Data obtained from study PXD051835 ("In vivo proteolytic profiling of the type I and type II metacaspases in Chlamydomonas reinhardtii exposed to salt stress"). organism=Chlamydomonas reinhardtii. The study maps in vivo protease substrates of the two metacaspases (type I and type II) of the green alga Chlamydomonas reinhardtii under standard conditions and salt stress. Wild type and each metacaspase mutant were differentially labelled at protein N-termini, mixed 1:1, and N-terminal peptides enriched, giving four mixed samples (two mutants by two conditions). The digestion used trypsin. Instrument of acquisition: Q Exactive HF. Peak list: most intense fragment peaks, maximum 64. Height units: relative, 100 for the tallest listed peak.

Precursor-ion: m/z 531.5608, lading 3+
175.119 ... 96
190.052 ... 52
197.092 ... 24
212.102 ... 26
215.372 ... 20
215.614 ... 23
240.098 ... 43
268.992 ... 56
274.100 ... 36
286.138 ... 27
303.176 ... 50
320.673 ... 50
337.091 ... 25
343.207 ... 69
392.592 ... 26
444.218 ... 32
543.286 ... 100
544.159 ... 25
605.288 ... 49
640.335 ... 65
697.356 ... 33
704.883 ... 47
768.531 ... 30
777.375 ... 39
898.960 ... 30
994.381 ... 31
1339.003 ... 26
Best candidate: [+42.0106]-M[+15.9949]M[+15.9949]QSSEGAGPAEPAR
Confidence: 99%
Not ruled out: none found
Mods: acetylation on the N-terminus, oxidation on M1 and oxidation on M2
Elemental formula: C62H101N19O26S2
Calculated monoisotopic mass: 1591.6607 Da
Precursor error: -0.1 ppm
Matched intensity: 46%
Bond coverage: 7 of 14
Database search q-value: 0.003
Source protein: UspA domain-containing protein (CHLRE_13g565250v5, A0A2K3CZ86)
Residues: 1-15
Measured neutral mass: 1591.661 Da
Order not shown by the fragments: Q3-A8, A11-E12, P13-A14
Assignments:
175.119 ... 96 = y1+
190.052 ... 52 = b1+
197.092 ... 24 = ?
212.102 ... 26 = ?
215.372 ... 20 = ?
215.614 ... 23 = ?
240.098 ... 43 = ?
268.992 ... 56 = ?
274.100 ... 36 = internal SEG
286.138 ... 27 = ?
303.176 ... 50 = ?
320.673 ... 50 = y6++
337.091 ... 25 = b2+
343.207 ... 69 = y3+
392.592 ... 26 = ?
444.218 ... 32 = ?
543.286 ... 100 = y5+
544.159 ... 25 = ?
605.288 ... 49 = ?
640.335 ... 65 = y6+
697.356 ... 33 = y7+
704.883 ... 47 = ?
768.531 ... 30 = ?
777.375 ... 39 = ?
898.960 ... 30 = ?
994.381 ... 31 = ?
1339.003 ... 26 = ?